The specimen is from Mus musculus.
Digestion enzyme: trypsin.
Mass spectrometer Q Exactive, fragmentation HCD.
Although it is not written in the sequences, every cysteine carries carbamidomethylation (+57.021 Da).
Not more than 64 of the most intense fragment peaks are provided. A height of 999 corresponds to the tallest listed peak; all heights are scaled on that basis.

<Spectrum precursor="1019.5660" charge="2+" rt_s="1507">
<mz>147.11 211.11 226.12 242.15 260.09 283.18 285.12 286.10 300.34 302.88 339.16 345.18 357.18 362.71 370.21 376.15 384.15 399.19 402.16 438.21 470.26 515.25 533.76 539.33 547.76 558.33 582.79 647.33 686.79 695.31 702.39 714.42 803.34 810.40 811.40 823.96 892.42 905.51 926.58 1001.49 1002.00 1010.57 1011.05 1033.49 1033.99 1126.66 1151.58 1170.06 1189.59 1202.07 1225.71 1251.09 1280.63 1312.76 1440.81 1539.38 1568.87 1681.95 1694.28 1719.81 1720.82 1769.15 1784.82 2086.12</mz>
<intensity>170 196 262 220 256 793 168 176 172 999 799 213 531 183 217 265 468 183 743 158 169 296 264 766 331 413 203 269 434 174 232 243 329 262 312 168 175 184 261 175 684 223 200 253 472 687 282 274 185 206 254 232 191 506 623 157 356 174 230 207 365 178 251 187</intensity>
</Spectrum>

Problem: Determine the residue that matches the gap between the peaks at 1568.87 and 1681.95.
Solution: Observed difference: 113.08. Matching residue: leucine or isoleucine (L/I). Residue mass: 113.08.

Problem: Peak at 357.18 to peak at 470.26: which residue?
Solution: Here the gap is 113.08, a match for leucine or isoleucine (L/I) with its residue mass of 113.08.

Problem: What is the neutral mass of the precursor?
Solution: The calculation (m/z − 1.00728) × 2 returns 2037.117 Da.

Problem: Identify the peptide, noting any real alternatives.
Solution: {"EVQLQQSVAELVRPGASVK": 0.99}

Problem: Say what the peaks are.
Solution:
ion	m/z
b(3)-H2O	339.16
y(11)	1126.66
y(14)	1440.81
b(3)	357.18
y(13)	1312.76
y(6)	558.33
y(15)	1568.87
int. PGA	226.12
y(9)	926.58
y(12)	1225.71
y(7)	714.42
parent-H2O++	1010.57
int. QLQ	370.21
parent-NH3++	1011.05
b(2)-H2O	211.11
y(17)++	905.51
y(16)	1681.95
y(1)	147.11
b(4)	470.26

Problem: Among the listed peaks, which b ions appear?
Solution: b3 and b4.

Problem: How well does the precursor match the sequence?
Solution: Taking 1019.5682 as the calculated m/z, the error equals -2.2 ppm.

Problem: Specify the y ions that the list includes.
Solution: y1, y6, y7, y9, y11, y12, y13, y14, y15, y16 and y17.

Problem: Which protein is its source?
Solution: Immunoglobulin heavy variable V14-3 (Ighv14-3, A0A075B5R9), residues 20 to 38.